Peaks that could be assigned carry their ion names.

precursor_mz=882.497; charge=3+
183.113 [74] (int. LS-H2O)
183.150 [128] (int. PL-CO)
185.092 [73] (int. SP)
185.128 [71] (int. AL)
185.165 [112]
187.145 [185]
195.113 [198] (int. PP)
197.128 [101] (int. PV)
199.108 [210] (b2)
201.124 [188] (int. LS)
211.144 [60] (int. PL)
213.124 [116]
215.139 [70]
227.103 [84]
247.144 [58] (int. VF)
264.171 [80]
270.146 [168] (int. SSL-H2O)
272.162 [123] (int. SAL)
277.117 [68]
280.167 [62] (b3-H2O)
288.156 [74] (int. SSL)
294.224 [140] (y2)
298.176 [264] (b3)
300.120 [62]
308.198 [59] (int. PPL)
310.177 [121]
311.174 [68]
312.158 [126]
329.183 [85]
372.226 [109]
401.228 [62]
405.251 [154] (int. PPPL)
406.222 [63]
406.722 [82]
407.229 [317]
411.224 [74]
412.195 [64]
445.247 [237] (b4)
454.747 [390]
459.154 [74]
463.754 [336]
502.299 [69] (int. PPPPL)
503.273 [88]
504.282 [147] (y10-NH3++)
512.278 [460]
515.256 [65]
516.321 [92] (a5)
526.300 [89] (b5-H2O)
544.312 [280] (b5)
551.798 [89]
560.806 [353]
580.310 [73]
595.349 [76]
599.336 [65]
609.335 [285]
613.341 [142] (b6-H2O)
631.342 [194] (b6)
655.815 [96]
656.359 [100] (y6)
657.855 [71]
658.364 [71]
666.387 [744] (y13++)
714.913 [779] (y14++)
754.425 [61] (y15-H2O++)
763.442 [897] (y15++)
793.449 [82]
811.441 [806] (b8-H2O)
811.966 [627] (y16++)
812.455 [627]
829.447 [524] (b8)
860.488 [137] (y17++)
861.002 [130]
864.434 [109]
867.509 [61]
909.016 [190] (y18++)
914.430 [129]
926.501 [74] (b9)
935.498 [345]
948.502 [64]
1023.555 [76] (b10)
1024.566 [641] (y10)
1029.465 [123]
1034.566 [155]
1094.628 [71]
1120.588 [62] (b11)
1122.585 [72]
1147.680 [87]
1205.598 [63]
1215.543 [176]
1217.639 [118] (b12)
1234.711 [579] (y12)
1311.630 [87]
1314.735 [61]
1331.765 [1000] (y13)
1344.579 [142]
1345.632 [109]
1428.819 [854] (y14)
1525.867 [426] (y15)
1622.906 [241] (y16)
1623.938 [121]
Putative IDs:
#1 TPVFVSPTPPPPPPPLPSALSTSSLR[+6.0201]: 90%
#2 PTVFVSPTPPPPPPPLPSALSTSSLR[+6.0201]: 5%
The order of two neighbouring residues is in doubt.
Mods: a heavy SILAC label on R26
Matched intensity: 63%
Bond coverage: 15 of 25
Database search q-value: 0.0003
Measured neutral mass: 2644.469 Da
Residues whose order the peaks leave open: T1-P2, P7-T8, P15-L16, P17-L20, S21-S24, L25-R26

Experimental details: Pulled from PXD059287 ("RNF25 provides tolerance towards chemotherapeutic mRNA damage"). Source species: Homo sapiens. The study asks how cells tolerate RNA damage caused by the chemotherapeutic nucleoside analogue azacytidine, and identifies RNF25 as a resistance factor and GCN1/GCN2 as mediators of the integrated stress response. Triple-SILAC-labelled HAP1 cells of different genotypes (control AAVS, RNF25, GCN1 or GCN2 knockout) were treated with cytidine or azacytidine for 4 hours. Labels were pooled, and ubiquitylome (diGly) and phosphoproteome enrichments were analysed. Conditions of this sample: strain: HAP1; material: cells; dose: 5 µM; time: 4 hours; extract: diGly (ubiquitin remnant) peptide enrichment. The protease used was trypsin. The instrument in this experiment was Q Exactive Plus; ions were fragmented by HCD.